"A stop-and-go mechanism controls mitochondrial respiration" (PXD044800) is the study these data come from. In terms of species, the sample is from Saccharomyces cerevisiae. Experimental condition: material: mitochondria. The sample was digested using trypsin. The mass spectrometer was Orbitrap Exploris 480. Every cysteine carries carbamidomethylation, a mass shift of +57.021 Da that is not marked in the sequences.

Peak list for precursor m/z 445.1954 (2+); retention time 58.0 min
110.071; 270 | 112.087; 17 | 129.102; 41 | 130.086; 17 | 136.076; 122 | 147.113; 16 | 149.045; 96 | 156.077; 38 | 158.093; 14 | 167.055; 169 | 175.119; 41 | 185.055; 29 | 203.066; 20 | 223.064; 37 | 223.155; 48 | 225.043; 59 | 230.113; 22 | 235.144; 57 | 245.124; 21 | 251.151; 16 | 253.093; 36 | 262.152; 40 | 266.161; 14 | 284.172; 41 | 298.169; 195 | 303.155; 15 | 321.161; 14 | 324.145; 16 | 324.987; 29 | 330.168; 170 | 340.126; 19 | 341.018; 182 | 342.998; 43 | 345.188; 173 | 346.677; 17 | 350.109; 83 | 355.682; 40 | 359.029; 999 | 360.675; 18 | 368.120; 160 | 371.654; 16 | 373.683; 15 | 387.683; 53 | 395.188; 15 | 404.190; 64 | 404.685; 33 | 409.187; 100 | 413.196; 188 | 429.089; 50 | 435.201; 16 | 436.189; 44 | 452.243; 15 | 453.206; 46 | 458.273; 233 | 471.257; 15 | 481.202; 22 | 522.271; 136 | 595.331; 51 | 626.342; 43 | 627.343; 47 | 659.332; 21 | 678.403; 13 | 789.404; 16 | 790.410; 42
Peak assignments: 175.119 (y1), 262.152 (y2), 409.187 (y3), 522.271 (y4), 659.332 (y5), 330.168 (y5++), 387.683 (y6++), 368.120 (b3), 481.202 (b4), 158.093 (y1-NH3), 245.124 (y2-NH3), 345.188 (y3-CH4SO), 458.273 (y4-CH4SO), 595.331 (y5-CH4SO), 298.169 (y5-CH4SO++), 321.161 (y5-H2O++), 355.682 (y6-CH4SO++), 350.109 (b3-H2O), 203.066 (a2), 340.126 (a3), 453.206 (a4), 413.196 (prec-CH4SO++), 436.189 (prec-H2O++), 110.071 (imm. H), 112.087 (imm. R-NH3)
Possible sequences:
1) DDHIM(ox)SR | 99%
Modified residues: oxidation on M5 | Molecular formula: C34H56N12O14S | Protein's organism: Saccharomyces cerevisiae | Measured neutral mass: 888.376 Da | Specificity: one end was not made by the enzyme | Order not shown by the fragments: none